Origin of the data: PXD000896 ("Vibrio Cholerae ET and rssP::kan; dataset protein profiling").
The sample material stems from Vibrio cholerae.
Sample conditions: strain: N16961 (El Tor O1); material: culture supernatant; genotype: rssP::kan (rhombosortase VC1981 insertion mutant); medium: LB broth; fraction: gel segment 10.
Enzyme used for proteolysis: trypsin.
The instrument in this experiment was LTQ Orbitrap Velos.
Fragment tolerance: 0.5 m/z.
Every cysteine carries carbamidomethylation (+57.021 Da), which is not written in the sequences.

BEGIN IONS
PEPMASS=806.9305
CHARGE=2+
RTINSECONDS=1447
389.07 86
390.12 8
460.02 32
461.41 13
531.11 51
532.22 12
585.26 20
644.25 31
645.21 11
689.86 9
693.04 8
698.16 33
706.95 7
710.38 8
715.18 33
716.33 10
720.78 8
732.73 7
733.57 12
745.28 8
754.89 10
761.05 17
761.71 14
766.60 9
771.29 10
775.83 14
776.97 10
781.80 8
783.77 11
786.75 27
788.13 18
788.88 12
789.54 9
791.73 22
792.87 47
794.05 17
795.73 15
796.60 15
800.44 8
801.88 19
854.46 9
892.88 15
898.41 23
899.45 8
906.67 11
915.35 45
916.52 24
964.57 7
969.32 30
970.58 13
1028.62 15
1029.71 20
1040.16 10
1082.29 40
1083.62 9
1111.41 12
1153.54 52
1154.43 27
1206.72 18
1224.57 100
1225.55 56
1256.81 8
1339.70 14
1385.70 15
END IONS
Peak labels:
m/z 389.07: y3 +NQK
m/z 460.02: y4 +A
m/z 531.11: y5 +A
m/z 644.25: y6 +L
m/z 715.18: y7 +A
m/z 915.35: y9 +EA
m/z 1028.62: y10 +I
m/z 693.04: y14(2+)
m/z 585.26: b6
m/z 698.16: b7 +I
m/z 898.41: b9 +EA
m/z 969.32: b10 +A
m/z 1082.29: b11 +L
m/z 1153.54: b12 +A
m/z 1224.57: b13 +A
m/z 390.12: y3+i
m/z 532.22: y5+i
m/z 645.21: y6+i
m/z 716.33: y7+i
m/z 899.45: b9+i
m/z 916.52: y9+i
m/z 1154.43: b12+i
m/z 1225.55: b13+i
Sequence: DIGADLIEAALAANQK, very high
Formula: C69H117N19O25
Mass error: -0.2 ppm
Matched intensity: 58%
Bond coverage: 8 of 15
Organism: Vibrio cholerae
Order not shown by the fragments: D1-I2, G3-L6, E8-A9, N14-K16